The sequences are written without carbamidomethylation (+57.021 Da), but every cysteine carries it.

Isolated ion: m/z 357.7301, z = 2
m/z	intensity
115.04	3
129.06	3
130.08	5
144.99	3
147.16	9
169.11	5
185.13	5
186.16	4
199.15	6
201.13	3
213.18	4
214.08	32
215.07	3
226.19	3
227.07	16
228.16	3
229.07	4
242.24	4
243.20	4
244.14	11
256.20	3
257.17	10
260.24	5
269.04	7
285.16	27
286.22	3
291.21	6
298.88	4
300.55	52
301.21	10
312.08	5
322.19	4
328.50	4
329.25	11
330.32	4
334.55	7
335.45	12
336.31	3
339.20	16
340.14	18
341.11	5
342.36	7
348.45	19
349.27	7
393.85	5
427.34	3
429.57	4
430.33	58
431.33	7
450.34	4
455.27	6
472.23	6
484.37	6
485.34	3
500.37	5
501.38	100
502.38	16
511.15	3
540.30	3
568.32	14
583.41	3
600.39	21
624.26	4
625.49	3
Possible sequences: {"GGVAGLLK": "99%"}
PTMs: none
Chemical formula: C32H59N9O9
Calculated monoisotopic mass: 713.4436 Da
Intensity explained: 60%
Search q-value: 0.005
Source protein: Dihydrolipoyl dehydrogenase (pdhD, P21880)
Taxon: Bacillus subtilis
Observed mass: 713.446 Da
Specificity: one end was not made by the enzyme
Assigned peaks: 115.04: b2, 130.08: y1-NH3, 147.16: y1, 214.08: b3, 242.24: y2-H2O, 257.17: a4, 260.24: y2, 285.16: b4, 300.55: y6++, 329.25: y7++, 430.33: y4, 431.33: y4 13C, 455.27: b6, 484.37: y5-NH3, 485.34: y5-NH3 13C, 501.38: y5, 502.38: y5 13C, 568.32: b7, 583.41: y6-NH3, 600.39: y6

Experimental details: The sample material stems from Bacillus subtilis subsp. subtilis str. 168. Experimental condition: strain: 168 trp+; material: cells (intracellular proteins); extract: Lys-C digest; method: LTQ Orbitrap Elite, CID. Acquired with CID fragmentation. The fragment scans are low resolution (about ±0.5 m/z).